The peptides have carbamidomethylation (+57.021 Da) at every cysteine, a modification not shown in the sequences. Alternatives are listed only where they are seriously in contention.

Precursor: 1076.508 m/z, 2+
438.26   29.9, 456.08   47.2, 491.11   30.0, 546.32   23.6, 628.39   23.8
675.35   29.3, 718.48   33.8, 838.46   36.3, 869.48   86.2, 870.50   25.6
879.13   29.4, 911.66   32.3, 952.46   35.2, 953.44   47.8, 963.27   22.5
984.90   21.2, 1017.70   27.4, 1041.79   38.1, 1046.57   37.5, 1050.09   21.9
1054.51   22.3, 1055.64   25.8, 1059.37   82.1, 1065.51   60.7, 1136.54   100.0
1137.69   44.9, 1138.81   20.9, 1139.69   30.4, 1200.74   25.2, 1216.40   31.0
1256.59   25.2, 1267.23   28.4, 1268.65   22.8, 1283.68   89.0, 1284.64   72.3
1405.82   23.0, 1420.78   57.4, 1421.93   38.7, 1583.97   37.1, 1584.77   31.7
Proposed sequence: [+27.9949]-QALDLYHFALNYENEAGR (confidence 85%)
Formula: C96H138N26O31; Share of listed intensity explained: 50%; Protein: Transcription regulatory protein SNF2 (SNF2, P22082); Taxon: Saccharomyces cerevisiae; Neutral mass: 2151.001 Da
Annotated peaks: 438.26 b4-H2O; 546.32 y5; 675.35 y6; 838.46 y7; 869.48 b7; 870.50 b7 iso1; 952.46 y8; 963.27 y16++; 1065.51 y9; 1136.54 y10; 1137.69 y10 iso1; 1200.74 b10; 1283.68 y11; 1284.64 y11 iso1; 1420.78 y12; 1421.93 y12 iso1

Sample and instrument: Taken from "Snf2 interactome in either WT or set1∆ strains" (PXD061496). The sample was prepared from Saccharomyces cerevisiae. Digestion of the proteins employed trypsin. Instrument for these spectra: Orbitrap Fusion. The fragment scans are low resolution (about ±0.5 m/z).